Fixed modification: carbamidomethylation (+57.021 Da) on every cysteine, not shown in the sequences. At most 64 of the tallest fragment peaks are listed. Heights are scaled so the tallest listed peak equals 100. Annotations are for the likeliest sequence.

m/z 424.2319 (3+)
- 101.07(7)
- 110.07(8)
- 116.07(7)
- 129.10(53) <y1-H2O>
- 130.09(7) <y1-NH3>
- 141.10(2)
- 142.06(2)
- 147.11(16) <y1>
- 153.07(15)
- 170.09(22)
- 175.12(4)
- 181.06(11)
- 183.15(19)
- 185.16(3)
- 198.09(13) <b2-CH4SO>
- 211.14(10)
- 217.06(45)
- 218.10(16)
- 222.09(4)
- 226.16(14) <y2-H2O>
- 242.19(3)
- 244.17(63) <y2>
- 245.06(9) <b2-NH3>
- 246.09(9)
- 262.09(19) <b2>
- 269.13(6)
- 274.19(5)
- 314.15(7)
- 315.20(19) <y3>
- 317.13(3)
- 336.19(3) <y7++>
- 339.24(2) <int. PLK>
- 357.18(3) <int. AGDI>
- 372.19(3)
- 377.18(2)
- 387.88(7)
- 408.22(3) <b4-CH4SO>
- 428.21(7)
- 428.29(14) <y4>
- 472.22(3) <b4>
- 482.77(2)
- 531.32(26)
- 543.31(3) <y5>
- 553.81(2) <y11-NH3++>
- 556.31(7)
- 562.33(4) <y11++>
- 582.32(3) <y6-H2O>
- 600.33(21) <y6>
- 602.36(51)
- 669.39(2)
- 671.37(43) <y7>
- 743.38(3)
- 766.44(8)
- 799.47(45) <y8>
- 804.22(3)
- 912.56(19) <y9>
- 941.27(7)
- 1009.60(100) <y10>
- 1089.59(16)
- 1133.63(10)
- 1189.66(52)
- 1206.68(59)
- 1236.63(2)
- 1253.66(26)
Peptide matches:
* M[Oxidation]NPLKAGDIAPK (prob. 0.99)
Modifications: oxidation on M1; Precursor mass error: -1.0 ppm; Share of listed intensity explained: 49%; Protein's organism: Escherichia coli

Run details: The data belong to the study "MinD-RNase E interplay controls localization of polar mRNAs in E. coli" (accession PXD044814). This one is from Escherichia coli. Experimental condition: strain: chi1488 (minicell-producing); material: minicells (cell poles); extract: anti-GFP pull-down of MS2-GFP-bound RNA, on-bead tryptic digest. Digested with trypsin. The instrument was Q Exactive Plus. Note that fragments of known charge are reported as if singly charged.